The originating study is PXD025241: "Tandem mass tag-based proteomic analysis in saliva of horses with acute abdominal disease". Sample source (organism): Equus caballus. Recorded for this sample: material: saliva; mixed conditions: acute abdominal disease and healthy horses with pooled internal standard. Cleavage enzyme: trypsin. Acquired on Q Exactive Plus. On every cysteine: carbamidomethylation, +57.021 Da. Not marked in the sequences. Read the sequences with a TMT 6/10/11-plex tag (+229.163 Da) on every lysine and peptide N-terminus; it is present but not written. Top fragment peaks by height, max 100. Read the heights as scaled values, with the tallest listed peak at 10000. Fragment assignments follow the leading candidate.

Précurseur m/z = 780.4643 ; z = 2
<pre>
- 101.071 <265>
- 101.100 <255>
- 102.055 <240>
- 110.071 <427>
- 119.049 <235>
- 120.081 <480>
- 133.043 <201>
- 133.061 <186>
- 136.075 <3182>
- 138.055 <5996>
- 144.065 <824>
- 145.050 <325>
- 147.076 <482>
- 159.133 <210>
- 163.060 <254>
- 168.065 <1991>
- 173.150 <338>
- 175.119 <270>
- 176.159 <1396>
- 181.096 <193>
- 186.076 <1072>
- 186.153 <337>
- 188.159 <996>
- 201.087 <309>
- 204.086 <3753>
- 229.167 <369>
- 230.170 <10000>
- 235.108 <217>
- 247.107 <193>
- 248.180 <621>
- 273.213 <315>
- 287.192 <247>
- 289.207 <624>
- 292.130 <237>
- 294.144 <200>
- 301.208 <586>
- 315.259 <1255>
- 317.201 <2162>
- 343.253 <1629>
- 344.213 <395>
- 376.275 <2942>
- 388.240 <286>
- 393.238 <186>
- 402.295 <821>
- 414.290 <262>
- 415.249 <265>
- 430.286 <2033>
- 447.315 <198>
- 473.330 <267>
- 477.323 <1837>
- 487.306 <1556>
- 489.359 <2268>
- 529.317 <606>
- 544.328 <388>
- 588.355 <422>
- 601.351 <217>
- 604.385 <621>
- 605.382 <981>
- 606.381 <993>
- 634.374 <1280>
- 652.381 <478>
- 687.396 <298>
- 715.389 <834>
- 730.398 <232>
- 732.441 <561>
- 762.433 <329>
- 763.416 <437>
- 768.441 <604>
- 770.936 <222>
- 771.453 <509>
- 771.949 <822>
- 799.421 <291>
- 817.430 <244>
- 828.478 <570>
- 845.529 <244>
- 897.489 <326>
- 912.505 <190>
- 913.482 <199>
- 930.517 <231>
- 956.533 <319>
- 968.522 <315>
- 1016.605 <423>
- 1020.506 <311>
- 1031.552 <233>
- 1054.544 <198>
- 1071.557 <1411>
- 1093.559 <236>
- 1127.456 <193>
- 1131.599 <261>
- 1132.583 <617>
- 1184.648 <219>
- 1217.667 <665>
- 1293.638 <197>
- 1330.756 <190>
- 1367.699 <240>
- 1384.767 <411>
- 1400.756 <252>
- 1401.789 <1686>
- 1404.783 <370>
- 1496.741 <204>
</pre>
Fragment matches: 376.275 -> y1+ +K, 489.359 -> y2+ +L, 604.385 -> y3+ +D, 732.441 -> y4+ +Q, 845.529 -> y5+ +I, 1217.667 -> y9+, 343.253 -> b1+ +I, 430.286 -> b2+ +S, 544.328 -> b3+ +N, 601.351 -> b4+ +G, 715.389 -> b5+ +N, 828.478 -> b6+ +I, 956.533 -> b7+ +Q, 1071.557 -> b8+ +D, 1184.648 -> b9+ +L, 1054.544 -> b8-NH3+, 315.259 -> a1+, 402.295 -> a2+, 687.396 -> a5+, 771.453 -> p-H2O++, 771.949 -> p-NH3++, 101.071 -> imm(Q), 230.170 -> whole tag
Peptide: ISNGNIQDLK
P(correct): 0.99
Modified residues: only the fixed ones
Monoisotopic mass: 1558.9085 Da
Precursor error: +3.6 ppm
Explained intensity: 37%
Precursor neutral mass: 1558.914 Da